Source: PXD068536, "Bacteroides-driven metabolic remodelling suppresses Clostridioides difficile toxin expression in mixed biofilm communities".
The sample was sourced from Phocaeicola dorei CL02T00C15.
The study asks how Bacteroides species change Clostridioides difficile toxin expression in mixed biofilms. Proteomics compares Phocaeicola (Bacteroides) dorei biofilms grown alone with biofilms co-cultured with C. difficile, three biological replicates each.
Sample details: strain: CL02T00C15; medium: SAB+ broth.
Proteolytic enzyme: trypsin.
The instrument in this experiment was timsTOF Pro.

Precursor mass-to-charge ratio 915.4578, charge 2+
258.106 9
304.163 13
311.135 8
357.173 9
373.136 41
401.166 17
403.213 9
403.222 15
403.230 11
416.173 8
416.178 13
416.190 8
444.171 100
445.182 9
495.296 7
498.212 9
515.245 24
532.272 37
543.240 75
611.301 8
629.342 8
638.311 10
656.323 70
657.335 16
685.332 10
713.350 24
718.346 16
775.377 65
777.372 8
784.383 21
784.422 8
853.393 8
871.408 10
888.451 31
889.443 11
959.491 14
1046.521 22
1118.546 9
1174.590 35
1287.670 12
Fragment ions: 304.163 [y2+] | 403.230 [y3+] | 532.272 [y4+] | 718.346 [y5+] | 775.377 [y6+] | 888.451 [y7+] | 959.491 [y8+] | 1046.521 [y9+] | 1174.590 [y11+] | 1287.670 [y12+] | 373.136 [b4+] | 444.171 [b5+] | 543.240 [b6+] | 656.323 [b7+] | 713.350 [b8+] | 784.383 [b9+] | 871.408 [b10+] | 515.245 [y4-NH3+] | 638.311 [b7-H2O+] | 853.393 [b10-H2O+] | 416.178 [a5+] | 258.106 [internal ADA]
What it could be: {"DADAAVLGASALGWEVRE": "confident"}
Elemental formula: C79H124N22O28
Monoisotopic mass: 1828.8955 Da
Matched intensity: 79%
Backbone bonds with an ion: 13 of 17
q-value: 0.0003
Neutral mass: 1828.901 Da
Residues whose order the peaks leave open: D1-A4, R17-E18